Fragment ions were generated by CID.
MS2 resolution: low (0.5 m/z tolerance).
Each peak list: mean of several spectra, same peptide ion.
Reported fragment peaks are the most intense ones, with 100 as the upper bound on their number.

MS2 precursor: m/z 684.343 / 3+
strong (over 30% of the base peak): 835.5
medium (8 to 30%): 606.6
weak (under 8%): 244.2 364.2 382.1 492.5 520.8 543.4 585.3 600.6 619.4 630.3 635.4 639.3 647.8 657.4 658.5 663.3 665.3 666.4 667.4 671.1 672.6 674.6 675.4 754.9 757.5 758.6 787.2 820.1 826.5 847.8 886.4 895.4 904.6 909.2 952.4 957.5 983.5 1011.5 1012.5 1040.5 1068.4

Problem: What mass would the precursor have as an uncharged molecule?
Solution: (m/z − 1.00728) × 3 = 2050.007 Da.

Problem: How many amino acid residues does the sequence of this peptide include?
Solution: Its length is 19 residues.

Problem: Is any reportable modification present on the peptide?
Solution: Yes. On the peptide: oxidation on M3.

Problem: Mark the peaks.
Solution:
543.4 → y5
658.5 → y6
757.5 → y7
492.5 → y9 2+
1040.5 → y10
520.8 → y10 2+
787.2 → y15 2+
835.5 → y16 2+
909.2 → y17 2+
606.6 → y17 3+
382.1 → b3
1011.5 → b9
826.5 → y16-H2O 2+
665.3 → b6-H2O
1012.5 → b9 13C

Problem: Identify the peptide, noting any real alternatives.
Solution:
1. FSM[Oxidation]PGFKAEGPEVDVSLPK (prob. 0.99)

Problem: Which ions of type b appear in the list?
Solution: b3 and b9.